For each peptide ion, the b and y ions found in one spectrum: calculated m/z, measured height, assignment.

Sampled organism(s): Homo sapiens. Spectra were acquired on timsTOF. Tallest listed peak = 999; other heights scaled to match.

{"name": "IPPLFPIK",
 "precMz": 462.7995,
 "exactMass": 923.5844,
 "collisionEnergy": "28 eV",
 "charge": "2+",
 "peaks": [[260.197, 288, "y2+"], [357.250, 643, "y3+"], [504.318, 999, "y4+"], [568.349, 240, "b5+"], [617.402, 768, "y5+"], [665.402, 125, "b6+"], [714.455, 711, "y6+"], [811.508, 442, "y7+"]]}

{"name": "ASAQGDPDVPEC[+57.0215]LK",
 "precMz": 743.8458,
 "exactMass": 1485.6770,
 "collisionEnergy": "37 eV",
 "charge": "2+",
 "peaks": [[358.172, 329, "b4+"], [415.194, 302, "b5+"], [420.228, 227, "y3+"], [530.221, 262, "b6+"], [549.270, 149, "y4+"], [627.273, 278, "b7+"], [646.323, 999, "y5+"], [745.391, 200, "y6+"], [841.369, 215, "b9+"], [860.418, 223, "y7+"], [957.471, 372, "y8+"], [1067.464, 192, "b11+"], [1072.498, 106, "y9+"], [1129.519, 172, "y10+"], [1227.495, 90, "b12+"], [1328.615, 137, "y12+"]]}

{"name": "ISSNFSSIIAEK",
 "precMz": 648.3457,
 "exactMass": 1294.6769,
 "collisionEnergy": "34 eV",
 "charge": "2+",
 "peaks": [[347.193, 456, "y3+"], [460.277, 403, "y4+"], [549.267, 432, "b5+"], [573.361, 280, "y5+"], [636.299, 280, "b6+"], [660.393, 222, "y6+"], [723.331, 105, "b7+"], [747.425, 999, "y7+"], [836.415, 280, "b8+"], [894.493, 538, "y8+"], [1095.568, 397, "y10+"], [1182.600, 292, "y11+"]]}

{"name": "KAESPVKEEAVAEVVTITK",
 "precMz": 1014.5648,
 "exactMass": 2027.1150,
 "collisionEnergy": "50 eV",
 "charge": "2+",
 "peaks": [[329.182, 999, "b3+"], [361.245, 420, "y3+"], [462.292, 526, "y4+"], [561.361, 351, "y5+"], [612.335, 198, "b6+"], [660.429, 435, "y6+"], [740.430, 183, "b7+"], [860.509, 175, "y8+"], [998.515, 145, "b9+"], [1168.621, 519, "b11+"], [1368.701, 153, "b13+"]]}

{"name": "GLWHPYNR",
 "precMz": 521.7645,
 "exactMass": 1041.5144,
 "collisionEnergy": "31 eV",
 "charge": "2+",
 "peaks": [[289.162, 115, "y2+"], [357.192, 232, "b3+"], [452.225, 126, "y3+"], [549.278, 999, "y4+"], [591.304, 255, "b5+"], [686.337, 266, "y5+"], [754.367, 140, "b6+"], [868.410, 213, "b7+"], [872.416, 252, "y6+"]]}

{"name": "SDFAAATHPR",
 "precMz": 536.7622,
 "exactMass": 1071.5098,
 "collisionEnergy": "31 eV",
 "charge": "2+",
 "peaks": [[272.172, 999, "y2+"], [421.172, 459, "b4+"], [510.278, 426, "y4+"], [581.315, 819, "y5+"], [652.353, 426, "y6+"], [723.390, 377, "y7+"], [870.458, 516, "y8+"]]}

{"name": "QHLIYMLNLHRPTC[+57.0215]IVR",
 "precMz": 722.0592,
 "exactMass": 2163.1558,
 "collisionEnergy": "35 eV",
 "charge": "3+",
 "peaks": [[379.209, 554, "b3+"], [492.293, 428, "b4+"], [689.890, 680, "y11++"], [710.388, 672, "b11++"], [745.403, 655, "y6+"], [755.411, 823, "y12++"], [836.942, 999, "y13++"], [893.484, 403, "y14++"], [901.504, 571, "y7+"], [950.026, 915, "y15++"]]}

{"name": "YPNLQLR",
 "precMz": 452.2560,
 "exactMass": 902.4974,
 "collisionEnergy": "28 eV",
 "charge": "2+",
 "peaks": [[288.203, 359, "y2+"], [375.166, 196, "b3+"], [416.262, 505, "y3+"], [488.250, 292, "b4+"], [529.346, 685, "y4+"], [616.309, 264, "b5+"], [643.389, 999, "y5+"], [740.441, 511, "y6+"]]}

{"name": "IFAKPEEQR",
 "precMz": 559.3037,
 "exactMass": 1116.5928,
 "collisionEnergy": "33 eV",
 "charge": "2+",
 "peaks": [[261.160, 221, "b2+"], [332.197, 212, "b3+"], [432.220, 445, "y3+"], [460.292, 49, "b4+"], [561.263, 288, "y4+"], [658.315, 999, "y5+"], [786.410, 104, "y6+"], [815.430, 191, "b7+"], [857.448, 360, "y7+"], [1004.516, 94, "y8+"]]}

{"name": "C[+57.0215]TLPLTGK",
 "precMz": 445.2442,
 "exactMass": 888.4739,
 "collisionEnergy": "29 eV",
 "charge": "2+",
 "peaks": [[262.086, 273, "b2+"], [305.182, 472, "y3+"], [418.266, 507, "y4+"], [472.222, 437, "b4+"], [515.319, 999, "y5+"], [628.403, 338, "y6+"], [729.451, 234, "y7+"]]}

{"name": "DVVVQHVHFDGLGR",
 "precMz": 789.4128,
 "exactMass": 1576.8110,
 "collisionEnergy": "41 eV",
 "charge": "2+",
 "peaks": [[314.171, 903, "b3+"], [402.246, 999, "y4+"], [413.239, 924, "b4+"], [517.273, 797, "y5+"], [541.298, 882, "b5+"], [664.341, 574, "y6+"], [777.425, 723, "b7+"], [801.400, 563, "y7+"], [900.469, 361, "y8+"], [1037.528, 404, "y9+"], [1061.553, 999, "b9+"], [1165.586, 96, "y10+"]]}

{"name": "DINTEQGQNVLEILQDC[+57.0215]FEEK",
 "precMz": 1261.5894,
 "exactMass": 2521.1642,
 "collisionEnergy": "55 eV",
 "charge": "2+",
 "peaks": [[276.155, 999, "y2+"], [552.266, 594, "y4+"], [573.251, 622, "b5+"], [701.310, 556, "b6+"], [712.297, 85, "y5+"], [758.332, 500, "b7+"], [827.324, 405, "y6+"], [955.383, 273, "y7+"], [1068.467, 311, "y8+"], [1099.501, 594, "b10+"], [1212.585, 462, "b11+"], [1310.593, 471, "y10+"]]}

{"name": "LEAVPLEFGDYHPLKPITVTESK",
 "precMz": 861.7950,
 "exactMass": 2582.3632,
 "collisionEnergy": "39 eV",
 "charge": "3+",
 "peaks": [[243.134, 418, "b2+"], [314.171, 520, "b3+"], [363.187, 302, "y3+"], [413.239, 558, "b4+"], [464.235, 181, "y4+"], [664.351, 376, "y6+"], [675.393, 418, "y12++"], [756.925, 651, "y13++"], [777.435, 316, "y7+"], [791.401, 358, "b14++"], [842.949, 218, "y15++"], [855.448, 409, "b15++"], [874.488, 492, "y8+"], [916.483, 543, "y16++"], [981.004, 386, "y17++"], [1002.583, 344, "y9+"], [1071.536, 367, "b10+"], [1086.073, 999, "y19++"], [1111.099, 153, "b20++"], [1135.607, 321, "y20++"], [1171.126, 186, "y21++"], [1175.620, 205, "b21++"], [1212.720, 167, "y11+"]]}

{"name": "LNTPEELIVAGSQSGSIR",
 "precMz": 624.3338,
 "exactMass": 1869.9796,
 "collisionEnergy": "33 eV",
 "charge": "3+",
 "peaks": [[432.257, 608, "y4+"], [519.289, 663, "y5+"], [555.277, 999, "b5+"], [647.347, 427, "y6+"], [734.379, 936, "y7+"], [791.401, 890, "y8+"], [797.404, 409, "b7+"], [822.434, 472, "y16++"], [862.438, 890, "y9+"], [879.455, 372, "y17++"], [961.506, 481, "y10+"], [1074.590, 345, "y11+"]]}